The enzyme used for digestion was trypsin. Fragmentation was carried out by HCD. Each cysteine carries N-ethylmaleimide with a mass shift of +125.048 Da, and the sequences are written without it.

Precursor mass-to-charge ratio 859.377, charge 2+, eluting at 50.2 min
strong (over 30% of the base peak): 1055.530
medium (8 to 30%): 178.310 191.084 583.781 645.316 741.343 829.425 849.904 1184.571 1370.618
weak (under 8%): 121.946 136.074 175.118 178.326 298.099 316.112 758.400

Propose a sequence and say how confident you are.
{"SMEGEEPEALTMTHR": 0.99}

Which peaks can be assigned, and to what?
y1 (175.118); a2 (191.084); int EGE (316.112); y10-18^2+ (583.781); y5 (645.316); y13-18^2+ (741.343); y6 (758.400); y7 (829.425); y9 (1055.530); y10 (1184.571); y12 (1370.618)

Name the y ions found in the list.
y1, y5, y6, y7, y9, y10 and y12.

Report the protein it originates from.
Tryptophan--tRNA ligase, cytoplasmic (RHTO0S_10e04874g, A0A061BDP6, Rhodotorula toruloides), residues 57 to 71 (other genes whose proteins hold it: 2).